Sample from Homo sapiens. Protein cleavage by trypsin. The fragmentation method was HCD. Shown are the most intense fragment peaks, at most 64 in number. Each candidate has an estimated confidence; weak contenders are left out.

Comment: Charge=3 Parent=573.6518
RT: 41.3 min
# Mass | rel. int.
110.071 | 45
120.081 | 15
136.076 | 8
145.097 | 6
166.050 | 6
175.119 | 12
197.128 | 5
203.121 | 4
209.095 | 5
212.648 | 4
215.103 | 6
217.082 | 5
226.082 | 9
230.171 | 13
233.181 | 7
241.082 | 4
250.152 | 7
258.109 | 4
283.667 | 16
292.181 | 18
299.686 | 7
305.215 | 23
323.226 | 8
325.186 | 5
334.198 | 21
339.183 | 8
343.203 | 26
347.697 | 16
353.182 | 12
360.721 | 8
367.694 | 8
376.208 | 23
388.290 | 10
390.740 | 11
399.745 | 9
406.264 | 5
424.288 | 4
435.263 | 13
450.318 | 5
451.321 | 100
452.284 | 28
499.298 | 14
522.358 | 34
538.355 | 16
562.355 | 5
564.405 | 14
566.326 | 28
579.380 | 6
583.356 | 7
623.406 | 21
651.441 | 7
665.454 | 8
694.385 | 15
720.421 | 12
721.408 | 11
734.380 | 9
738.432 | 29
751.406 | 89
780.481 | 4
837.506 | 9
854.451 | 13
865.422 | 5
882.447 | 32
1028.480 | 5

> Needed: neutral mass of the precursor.
The calculation (m/z − 1.00728) × 3 returns 1717.934 Da.

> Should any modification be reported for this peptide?
Yes, this peptide has a TMTpro tag on the N-terminus and a TMTpro tag on K10.

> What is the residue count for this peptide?
Number of residues: 10.

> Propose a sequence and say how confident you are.
[TMTpro]-FNQGMVDTAK[TMTpro]
Assignment confidence: 99%

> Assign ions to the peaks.
| m/z | ion |
|---|---|
| 120.081 | immonium F |
| 215.103 | VD internal |
| 217.082 | DT internal |
| 305.215 | tag ion |
| 424.288 | a1 |
| 451.321 | y1 |
| 452.284 | b1 |
| 522.358 | y2 |
| 566.326 | b2 |
| 623.406 | y3 |
| 694.385 | b3 |
| 720.421 | y4-H2O |
| 721.408 | y4-NH3 |
| 734.380 | b4-NH3 |
| 738.432 | y4 |
| 751.406 | b4 |
| 837.506 | y5 |
| 854.451 | a5 |
| 865.422 | b5-NH3 |
| 882.447 | b5 |